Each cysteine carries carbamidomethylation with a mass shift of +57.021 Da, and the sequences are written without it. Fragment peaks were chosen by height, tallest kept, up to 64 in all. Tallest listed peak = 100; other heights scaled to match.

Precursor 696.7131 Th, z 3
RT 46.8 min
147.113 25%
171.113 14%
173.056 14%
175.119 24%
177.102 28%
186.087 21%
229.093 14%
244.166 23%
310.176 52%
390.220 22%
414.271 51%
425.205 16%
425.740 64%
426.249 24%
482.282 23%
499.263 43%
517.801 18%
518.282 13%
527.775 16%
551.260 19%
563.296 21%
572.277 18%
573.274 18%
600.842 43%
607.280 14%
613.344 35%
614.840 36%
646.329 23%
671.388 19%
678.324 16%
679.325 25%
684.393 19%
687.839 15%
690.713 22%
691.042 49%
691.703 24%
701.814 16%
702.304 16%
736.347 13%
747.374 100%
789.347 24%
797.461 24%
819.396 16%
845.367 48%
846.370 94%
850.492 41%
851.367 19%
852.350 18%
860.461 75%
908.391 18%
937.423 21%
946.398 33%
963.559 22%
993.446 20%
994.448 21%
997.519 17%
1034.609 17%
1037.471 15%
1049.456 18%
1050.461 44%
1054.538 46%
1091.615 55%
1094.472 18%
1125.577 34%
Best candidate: HGRIAMLAIAGHLTQQNTR
Certainty: 99%
PTMs: none
Formula: C88H150N32O25S
Matched intensity: 41%
Cleavages seen: 9 of 18
Measured neutral mass: 2087.117 Da
Order taken from the database: H1-L7, Q15-T18
Peaks accounted for:
y_1 175.119
y_5 646.329
y_6 747.374
y_7 860.461
y_8 997.519
y_8++ 499.263
y_9 1054.538
y_9++ 527.775
y_10 1125.577
y_10++ 563.296
b_7++ 390.220
b_8++ 425.740
b_9 963.559
b_9++ 482.282
b_10++ 517.801
b_11 1091.615
b_12++ 614.840
b_13++ 671.388
b_5-NH3 518.282
p-H2O+++ 690.713
p-NH3+++ 691.042
Apparently also in the isolation window: KSGYNGAGDGQGFGSEFDYK [z=3] - y_1 147.113, y_2 310.176, y_3 425.205, b_6 607.280, b_7 678.324, y_7 845.367, y_9 1049.456

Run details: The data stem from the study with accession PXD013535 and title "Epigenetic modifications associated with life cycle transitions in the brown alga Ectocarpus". Organism(s): Ectocarpus siliculosus. Experimental condition: strain: Ec32; material: histones from isolated nuclei; extract: acid-extracted histones, SDS-PAGE gel band, protease digest. The protein sample was treated with trypsin for digestion. The spectra come from Q Exactive HF-X, and fragmentation was by HCD.